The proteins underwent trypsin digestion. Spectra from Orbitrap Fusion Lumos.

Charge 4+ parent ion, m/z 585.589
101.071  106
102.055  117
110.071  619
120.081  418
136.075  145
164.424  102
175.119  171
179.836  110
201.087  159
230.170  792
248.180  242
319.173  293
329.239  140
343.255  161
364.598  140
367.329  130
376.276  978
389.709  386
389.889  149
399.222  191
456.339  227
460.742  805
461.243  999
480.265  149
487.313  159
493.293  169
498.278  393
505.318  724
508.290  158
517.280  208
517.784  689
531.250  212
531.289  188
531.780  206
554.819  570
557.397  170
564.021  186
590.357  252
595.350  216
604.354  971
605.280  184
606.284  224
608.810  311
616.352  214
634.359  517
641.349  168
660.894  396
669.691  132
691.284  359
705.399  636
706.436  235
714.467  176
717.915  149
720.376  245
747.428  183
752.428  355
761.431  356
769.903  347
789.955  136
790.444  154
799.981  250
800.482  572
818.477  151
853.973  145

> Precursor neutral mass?
Neutral mass: 2338.327 Da; formula: (m/z − 1.00728) × 4.

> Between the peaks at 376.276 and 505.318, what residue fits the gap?
The distance between the peaks is 129.042, which fits the residue mass of glutamate (E), 129.043.

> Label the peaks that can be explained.
y(1) +K[TMT6plex] at 376.276; y(2) +E at 505.318; y(3) +E at 634.359; y(4) +A at 705.399; y(5) +L at 818.477; y(9)(2+) at 616.352; b(8)(2+) at 498.278; b(9)(2+) +L at 554.819; b(10)(2+) +V at 604.354; b(11)(2+) +L at 660.894; b(12)(2+) +N at 717.915; b(13)(2+) +S at 761.431; y(2)-18 at 487.313; b(10)-18(2+) at 595.350; b(13)-18(2+) at 752.428; internal-AE at 201.087; Imm-E at 102.055; Imm-H at 110.071; whole tag at 230.170

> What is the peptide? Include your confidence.
HTAGK[TMT6plex]GVDLVLNSLAEEK[TMT6plex] (0.99)

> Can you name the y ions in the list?
y1, y2, y3, y4, y5 and y9.